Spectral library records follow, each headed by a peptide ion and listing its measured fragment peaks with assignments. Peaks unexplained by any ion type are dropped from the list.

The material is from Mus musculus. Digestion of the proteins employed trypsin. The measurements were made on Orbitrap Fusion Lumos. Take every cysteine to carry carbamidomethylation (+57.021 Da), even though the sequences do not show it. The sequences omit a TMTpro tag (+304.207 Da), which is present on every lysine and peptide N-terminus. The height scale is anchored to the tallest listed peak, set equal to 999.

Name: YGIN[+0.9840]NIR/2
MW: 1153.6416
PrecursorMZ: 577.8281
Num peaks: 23
136.075 91 imm Y
158.092 63 y1-NH3
175.119 335 y1
200.139 67 internal NI-CO
228.134 39 internal NI
230.077 72 internal N[+0.9840]N
271.176 56 y2-NH3
288.202 66 y2
305.214 154 cleaved tag
343.160 31 internal IN[+0.9840]N
385.219 120 y3-NH3
402.245 999 y3
440.282 57 a1
468.277 90 b1
499.261 46 y4-H2O
500.245 88 y4-NH3
517.272 306 y4
525.298 142 b2
610.388 48 a3
638.382 85 b3
687.376 31 y6
753.410 165 b4
867.451 93 b5
ID confidence: 0.99

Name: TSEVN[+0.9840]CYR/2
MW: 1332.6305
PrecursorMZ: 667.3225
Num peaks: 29
112.087 25 imm R-NH3
136.075 90 imm Y
158.092 73 y1-NH3
175.119 216 y1
217.081 23 internal SE
248.069 25 internal N[+0.9840]C-CO
276.064 44 internal N[+0.9840]C
296.106 133 internal CY-CO
305.214 50 cleaved tag
321.155 96 y2-NH3
324.101 46 internal CY
338.182 61 y2
375.133 19 internal VN[+0.9840]C
406.261 47 b1
480.201 16 y3-H2O
481.186 85 y3-NH3
493.293 25 b2
498.212 999 y3
594.341 40 a3
595.228 35 y4-H2O
596.213 81 y4-NH3
613.239 269 y4
622.336 140 b3
693.410 22 a4
712.307 79 y5
721.403 57 b4
836.430 65 b5
928.380 28 y7
996.462 19 b6
ID confidence: 0.99